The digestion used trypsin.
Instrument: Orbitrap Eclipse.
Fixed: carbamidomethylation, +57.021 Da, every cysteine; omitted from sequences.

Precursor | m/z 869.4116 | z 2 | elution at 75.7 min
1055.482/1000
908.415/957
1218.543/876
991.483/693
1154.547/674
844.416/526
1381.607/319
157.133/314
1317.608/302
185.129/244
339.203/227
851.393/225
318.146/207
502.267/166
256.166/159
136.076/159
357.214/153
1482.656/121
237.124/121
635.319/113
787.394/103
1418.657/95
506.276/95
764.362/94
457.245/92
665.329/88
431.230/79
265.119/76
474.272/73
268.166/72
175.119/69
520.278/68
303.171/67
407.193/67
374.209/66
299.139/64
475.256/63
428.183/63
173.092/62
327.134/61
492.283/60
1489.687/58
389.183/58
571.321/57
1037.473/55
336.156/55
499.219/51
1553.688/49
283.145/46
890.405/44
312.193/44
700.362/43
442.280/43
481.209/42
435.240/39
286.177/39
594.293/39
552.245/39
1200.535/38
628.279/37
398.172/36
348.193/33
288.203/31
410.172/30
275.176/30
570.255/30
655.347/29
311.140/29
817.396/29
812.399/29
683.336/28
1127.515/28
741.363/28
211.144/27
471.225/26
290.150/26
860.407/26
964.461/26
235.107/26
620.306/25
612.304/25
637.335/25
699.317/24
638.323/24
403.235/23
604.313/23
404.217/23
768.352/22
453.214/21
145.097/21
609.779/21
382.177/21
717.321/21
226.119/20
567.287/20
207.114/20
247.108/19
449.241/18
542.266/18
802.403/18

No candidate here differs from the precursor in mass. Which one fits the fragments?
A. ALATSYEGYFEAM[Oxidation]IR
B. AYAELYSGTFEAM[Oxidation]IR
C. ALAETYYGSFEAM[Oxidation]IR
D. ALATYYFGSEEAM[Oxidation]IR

ALATYYFGSEEAM[Oxidation]IR, choice D. Matches among the b and y ions: 11 for A, 6 for B, 9 for C and 19 for D.

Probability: 0.99
Matched peaks: [(1055.48, "y9"), (908.42, "y8"), (1218.54, "y10"), (991.48, "y9-64"), (1154.55, "y10-64"), (844.42, "y8-64"), (1381.61, "y11"), (157.13, "a2"), (1317.61, "y11-64"), (185.13, "b2"), (339.20, "b4-18"), (851.39, "y7"), (318.15, "internal-ATY-18"), (502.27, "b5-18"), (256.17, "b3"), (136.08, "imm(Y)"), (357.21, "b4"), (1482.66, "y12"), (237.12, "internal-TY-28"), (635.32, "y5"), (787.39, "y7-64"), (1418.66, "y12-64"), (506.28, "y4"), (764.36, "y6"), (665.33, "b6-18"), (265.12, "internal-TY"), (268.17, "internal-LAT-18"), (175.12, "y1"), (520.28, "b5"), (299.14, "internal-YY-28"), (428.18, "internal-TYY"), (173.09, "internal-AT"), (327.13, "internal-YY"), (492.28, "a5"), (571.32, "y5-64"), (1037.47, "y9-18"), (336.16, "internal-ATY"), (499.22, "internal-ATYY"), (1553.69, "y13"), (283.15, "internal-YF-28"), (890.41, "y8-18"), (700.36, "y6-64"), (442.28, "y4-64"), (435.24, "y3"), (286.18, "internal-LAT"), (1200.54, "y10-18"), (288.20, "y2"), (410.17, "internal-TYY-18"), (655.35, "a6"), (311.14, "internal-YF"), (812.40, "b7-18"), (683.34, "b6"), (860.41, "parent-18^2+"), (768.35, "y13-18^2+"), (145.10, "internal-AT-28"), (609.78, "y10^2+"), (247.11, "internal-TY-18"), (449.24, "internal-LATY")]